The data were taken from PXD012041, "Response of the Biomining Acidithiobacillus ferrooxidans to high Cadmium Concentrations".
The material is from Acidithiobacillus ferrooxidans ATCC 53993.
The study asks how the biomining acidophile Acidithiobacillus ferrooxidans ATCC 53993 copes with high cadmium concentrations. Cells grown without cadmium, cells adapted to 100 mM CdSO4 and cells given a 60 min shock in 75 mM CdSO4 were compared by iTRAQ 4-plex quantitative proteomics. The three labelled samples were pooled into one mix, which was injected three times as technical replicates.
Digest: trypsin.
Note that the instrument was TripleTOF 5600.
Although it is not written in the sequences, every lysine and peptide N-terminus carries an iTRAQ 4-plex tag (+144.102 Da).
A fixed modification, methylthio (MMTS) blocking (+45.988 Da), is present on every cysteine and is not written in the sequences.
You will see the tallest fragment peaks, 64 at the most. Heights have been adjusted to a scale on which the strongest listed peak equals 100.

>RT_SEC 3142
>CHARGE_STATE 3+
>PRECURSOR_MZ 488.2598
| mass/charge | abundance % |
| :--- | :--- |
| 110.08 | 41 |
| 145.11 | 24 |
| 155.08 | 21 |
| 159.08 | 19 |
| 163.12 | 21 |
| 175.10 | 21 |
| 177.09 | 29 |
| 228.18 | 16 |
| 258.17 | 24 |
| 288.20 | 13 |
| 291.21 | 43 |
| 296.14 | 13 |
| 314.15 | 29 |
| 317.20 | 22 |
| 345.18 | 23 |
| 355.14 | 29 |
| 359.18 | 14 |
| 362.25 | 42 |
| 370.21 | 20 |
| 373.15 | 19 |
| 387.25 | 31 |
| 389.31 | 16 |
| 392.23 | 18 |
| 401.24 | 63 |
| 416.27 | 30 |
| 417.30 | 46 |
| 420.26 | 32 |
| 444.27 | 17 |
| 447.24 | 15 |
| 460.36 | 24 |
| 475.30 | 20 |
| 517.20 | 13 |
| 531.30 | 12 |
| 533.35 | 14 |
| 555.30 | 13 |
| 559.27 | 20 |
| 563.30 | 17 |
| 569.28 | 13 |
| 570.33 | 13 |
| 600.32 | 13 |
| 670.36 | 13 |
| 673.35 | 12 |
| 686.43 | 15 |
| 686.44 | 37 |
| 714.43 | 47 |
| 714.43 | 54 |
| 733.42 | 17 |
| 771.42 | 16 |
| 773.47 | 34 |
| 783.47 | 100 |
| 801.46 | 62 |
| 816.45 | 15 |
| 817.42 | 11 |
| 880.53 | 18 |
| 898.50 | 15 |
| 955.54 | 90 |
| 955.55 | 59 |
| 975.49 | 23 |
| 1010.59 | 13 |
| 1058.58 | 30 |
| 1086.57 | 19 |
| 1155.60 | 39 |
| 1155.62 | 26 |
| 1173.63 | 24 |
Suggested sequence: KAPESPGMSITG (confident)
PTMs: only the fixed ones; Chemical formula: C57[13C]6H107N15[15N]2O20S; Calculated monoisotopic mass: 1461.7741 Da; Matched intensity: 43%; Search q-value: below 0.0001; Protein match: mannose-1-phosphate guanylyltransferase (DN052_11070, A0A2W1K2H7); Precursor neutral mass: 1461.758 Da
Interpreted peaks:
y2: 177.09
internal SPGM: 373.15
a1: 389.31
b5-H2O^2: 392.23
b5^2: 401.24
b1: 417.30
a2: 460.36
a4: 686.44
b4: 714.43
a5: 773.47
b5-H2O: 783.47
b5: 801.46
b6-H2O: 880.53
b6: 898.50
b7: 955.54
a8: 1058.58
b8: 1086.57
b9-H2O: 1155.60
b9: 1173.63